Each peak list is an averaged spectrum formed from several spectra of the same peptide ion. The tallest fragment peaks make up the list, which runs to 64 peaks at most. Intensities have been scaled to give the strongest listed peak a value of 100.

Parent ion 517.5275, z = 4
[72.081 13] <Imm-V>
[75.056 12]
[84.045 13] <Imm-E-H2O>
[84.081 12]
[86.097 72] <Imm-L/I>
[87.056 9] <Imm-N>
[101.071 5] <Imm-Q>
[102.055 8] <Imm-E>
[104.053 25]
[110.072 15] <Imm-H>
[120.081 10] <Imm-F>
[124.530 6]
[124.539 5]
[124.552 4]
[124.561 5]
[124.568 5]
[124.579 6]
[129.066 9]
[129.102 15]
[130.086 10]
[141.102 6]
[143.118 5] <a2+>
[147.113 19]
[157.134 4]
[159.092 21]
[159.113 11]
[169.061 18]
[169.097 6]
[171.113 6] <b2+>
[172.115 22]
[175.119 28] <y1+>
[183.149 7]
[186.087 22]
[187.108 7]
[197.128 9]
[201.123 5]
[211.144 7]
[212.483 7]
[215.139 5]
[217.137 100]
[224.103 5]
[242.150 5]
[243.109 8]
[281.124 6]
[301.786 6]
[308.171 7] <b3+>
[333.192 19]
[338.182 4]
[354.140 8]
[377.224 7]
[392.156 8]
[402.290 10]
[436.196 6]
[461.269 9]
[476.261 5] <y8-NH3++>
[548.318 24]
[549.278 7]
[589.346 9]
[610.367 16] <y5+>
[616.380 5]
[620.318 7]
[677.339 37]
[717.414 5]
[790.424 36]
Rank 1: VAHIHLANENNPFPPQLR
Probability correct: 60%
Competing matches: something unlisted (40%)

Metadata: Sample origin: Escherichia coli. Frag. method: HCD.